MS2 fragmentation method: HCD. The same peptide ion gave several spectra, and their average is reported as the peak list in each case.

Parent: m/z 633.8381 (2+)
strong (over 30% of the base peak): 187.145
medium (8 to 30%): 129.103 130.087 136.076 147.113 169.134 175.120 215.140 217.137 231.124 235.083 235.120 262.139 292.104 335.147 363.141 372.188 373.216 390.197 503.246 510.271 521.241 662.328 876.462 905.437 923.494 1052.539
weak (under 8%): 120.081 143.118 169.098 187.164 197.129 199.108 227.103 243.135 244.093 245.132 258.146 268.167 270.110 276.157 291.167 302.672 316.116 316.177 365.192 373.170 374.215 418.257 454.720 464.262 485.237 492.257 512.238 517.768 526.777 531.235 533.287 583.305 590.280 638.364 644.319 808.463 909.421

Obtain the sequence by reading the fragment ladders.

Since the precursor at m/z 633.8381 has charge 2+, its neutral mass is 1265.662 Da.

y ions: C-terminus first, starting mass water plus a proton (19.018):
y1 147.113: +128.095 = K
y2 276.157: +129.044 = E
y3 373.216: +97.059 = P
y4 510.271: +137.055 = H
y5 638.364: +128.093 = K
y7 808.463: +170.099 = a gap, perhaps A + V, or G + L/I
y8 923.494: +115.031 = D
y9 1052.539: +129.045 = E
From the final y ion to the whole peptide (MH+): 214.13 = a gap, perhaps L/I + T

Result: {214.13}ED{170.099}KHPEK, incomplete where a mass is shown.

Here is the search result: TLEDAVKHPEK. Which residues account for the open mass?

214.13: TL, 214.132 by calculation
170.099: AV, 170.106 by calculation
Whole peptide: calculated 1265.662 Da, measured 1265.662.

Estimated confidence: 99%
Ion assignments:
  187.145 a2+
  129.103 y1-H2O+
  215.140 b2+
  373.216 y3+
  147.113 y1+
  1052.539 y9+
  130.087 y1-NH3+
  876.462 b8-H2O+
  510.271 y4+
  235.120 internal HP
  923.494 y8+
  492.257 y4-H2O+
  638.364 y5+
  227.103 internal PE
  512.238 b5-H2O+
  808.463 y7+
  199.108 internal PE-CO
  197.129 b2-H2O+
  276.157 y2+
  526.777 y9++
  258.146 y2-H2O+
  517.768 y9-H2O++
  316.116 internal EDA
  243.135 internal LE
  374.215 y3+ isotope
  583.305 y10++